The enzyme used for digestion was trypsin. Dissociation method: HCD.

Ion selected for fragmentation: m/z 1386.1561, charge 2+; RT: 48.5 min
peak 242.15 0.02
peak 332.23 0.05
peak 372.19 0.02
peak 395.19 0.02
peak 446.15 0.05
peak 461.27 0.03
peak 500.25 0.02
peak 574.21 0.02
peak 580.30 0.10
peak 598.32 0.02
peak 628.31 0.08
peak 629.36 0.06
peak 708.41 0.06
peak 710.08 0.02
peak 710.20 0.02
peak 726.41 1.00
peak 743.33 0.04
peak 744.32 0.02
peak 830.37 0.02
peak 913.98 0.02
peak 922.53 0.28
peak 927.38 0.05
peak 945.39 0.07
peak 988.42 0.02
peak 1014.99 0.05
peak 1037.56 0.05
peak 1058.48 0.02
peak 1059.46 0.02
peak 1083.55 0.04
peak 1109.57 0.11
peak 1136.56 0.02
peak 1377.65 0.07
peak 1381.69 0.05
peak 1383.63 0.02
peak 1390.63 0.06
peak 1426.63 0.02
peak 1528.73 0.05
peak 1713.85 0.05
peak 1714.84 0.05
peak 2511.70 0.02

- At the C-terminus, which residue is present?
  Residue: lysine (K).

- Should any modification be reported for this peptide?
  Yes, cyclisation to pyroglutamate on the N-terminus.

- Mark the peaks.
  {"y3 +GKK": 332.23, "y4 +E": 461.27, "y6 +PA": 629.36, "y7 +P": 726.41, "y9 +PV": 922.53, "y10 +D": 1037.56, "y13 +SQE": 1381.69, "y14 +F": 1528.73, "y16 +GQ": 1713.85, "y17(2+) +L": 913.98, "y19(2+) +SD": 1014.99, "y21(2+) +QD": 1136.56, "b3 +[Gln->pyro-Glu]-QFL": 372.19, "b4 +Q": 500.25, "b5 +Q": 628.31, "b6 +D": 743.33, "b7 +S": 830.37, "b8 +D": 945.39, "b9 +L": 1058.48, "b12 +GQF": 1390.63, "y7-H2O": 708.41, "b8-H2O": 927.38, "precursor-NH3(2+)": 1377.65, "internal LQ": 242.15, "internal PPAE": 395.19, "internal QDSD": 446.15, "internal PPAEGK": 580.30}

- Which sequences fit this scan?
  [Gln->pyro-Glu]-QFLQQDSDLGQFSQEDPVPPAEGKK (prob. 99%)

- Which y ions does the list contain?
  y3, y4, y6, y7, y9, y10, y13, y14, y16, y17, y19 and y21.